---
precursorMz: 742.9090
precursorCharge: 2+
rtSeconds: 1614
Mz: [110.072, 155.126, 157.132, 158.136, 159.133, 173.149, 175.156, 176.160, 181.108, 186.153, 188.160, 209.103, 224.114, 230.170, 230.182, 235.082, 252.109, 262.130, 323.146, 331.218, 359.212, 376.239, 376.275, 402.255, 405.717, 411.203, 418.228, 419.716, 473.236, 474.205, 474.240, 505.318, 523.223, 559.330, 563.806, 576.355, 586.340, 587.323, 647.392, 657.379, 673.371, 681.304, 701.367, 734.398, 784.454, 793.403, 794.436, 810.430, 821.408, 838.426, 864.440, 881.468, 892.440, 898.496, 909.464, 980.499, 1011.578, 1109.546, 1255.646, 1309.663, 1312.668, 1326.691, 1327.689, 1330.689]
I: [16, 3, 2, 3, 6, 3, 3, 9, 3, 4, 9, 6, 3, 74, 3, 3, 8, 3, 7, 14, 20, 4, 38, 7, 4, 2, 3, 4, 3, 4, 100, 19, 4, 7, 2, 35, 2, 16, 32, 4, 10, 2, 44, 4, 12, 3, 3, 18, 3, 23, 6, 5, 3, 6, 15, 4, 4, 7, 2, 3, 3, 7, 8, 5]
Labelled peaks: 110.07 imm H; 181.11 internal HA-CO; 209.10 internal HA; 224.11 internal NH-CO; 230.17 cleaved tag; 252.11 internal NH; 323.15 internal NHA; 331.22 a1; 359.21 b1; 376.28 y1; 411.20 b5-NH3(2+); 419.72 b5(2+); 474.24 b2; 505.32 y2; 559.33 a3; 563.81 y8(2+); 576.36 y3; 587.32 b3; 647.39 y4; 673.37 a4; 701.37 b4; 734.40 precursor-NH3(2+); 784.45 y5; 810.43 a5; 838.43 b5; 881.47 y6-NH3; 892.44 b6-NH3; 898.50 y6; 909.46 b6; 980.50 b7; 1011.58 y7; 1109.55 b8
Possible identities:
1) (tmt)-EDINHAAEK(tmt) | 99%
Elemental formula: C58[13C]8H107N15[15N]2O21 | Matched intensity: 81% | Neutral mass: 1483.803 Da

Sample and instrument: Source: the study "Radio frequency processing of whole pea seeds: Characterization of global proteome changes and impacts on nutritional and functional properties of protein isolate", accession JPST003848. Sample origin: Lathyrus oleraceus subsp. oleraceus. Experimental condition: material: seed protein isolate. The proteins had been digested by trypsin. Peptides were fragmented with HCD and the spectra were recorded on Q Exactive.